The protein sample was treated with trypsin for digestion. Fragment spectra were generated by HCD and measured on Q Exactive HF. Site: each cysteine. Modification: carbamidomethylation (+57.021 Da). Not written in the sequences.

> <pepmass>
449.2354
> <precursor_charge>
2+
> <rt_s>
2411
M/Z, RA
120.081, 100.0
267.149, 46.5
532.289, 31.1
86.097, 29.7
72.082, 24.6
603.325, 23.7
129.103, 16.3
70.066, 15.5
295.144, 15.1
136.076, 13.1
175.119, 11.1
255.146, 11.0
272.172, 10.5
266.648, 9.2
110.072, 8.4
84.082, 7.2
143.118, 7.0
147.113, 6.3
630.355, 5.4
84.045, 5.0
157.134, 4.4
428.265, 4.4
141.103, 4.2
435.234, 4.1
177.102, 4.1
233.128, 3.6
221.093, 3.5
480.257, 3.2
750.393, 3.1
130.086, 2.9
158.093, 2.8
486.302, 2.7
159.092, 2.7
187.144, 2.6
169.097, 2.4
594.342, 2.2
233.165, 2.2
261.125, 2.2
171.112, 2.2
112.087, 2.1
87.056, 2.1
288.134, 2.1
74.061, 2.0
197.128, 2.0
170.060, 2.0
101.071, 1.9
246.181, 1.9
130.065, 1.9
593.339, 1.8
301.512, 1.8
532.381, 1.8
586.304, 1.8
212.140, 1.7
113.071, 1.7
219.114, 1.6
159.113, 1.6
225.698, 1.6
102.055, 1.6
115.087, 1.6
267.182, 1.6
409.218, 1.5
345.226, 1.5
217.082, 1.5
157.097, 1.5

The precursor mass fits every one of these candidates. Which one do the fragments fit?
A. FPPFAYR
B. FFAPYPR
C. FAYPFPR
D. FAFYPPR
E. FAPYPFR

FFAPYPR, labeled B. b and y ions matched to peaks: 3 for A, 8 for B, 4 for C, 6 for D and 3 for E.

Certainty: near certain, 99%
Fragment matches: immonium P = 70.066 | immonium R-NH3 = 112.087 | immonium F = 120.081 | immonium Y = 136.076 | int AP-CO = 141.103 | y1-NH3 = 158.093 | int AP = 169.097 | y1 = 175.119 | int FA = 219.114 | int PY-CO = 233.128 | y2-NH3 = 255.146 | int PY = 261.125 | y4 2+ = 266.648 | a2 = 267.149 | y2 = 272.172 | b2 = 295.144 | y3 = 435.234 | y4 = 532.289 | y5-NH3 = 586.304 | y5 = 603.325 | y6 = 750.393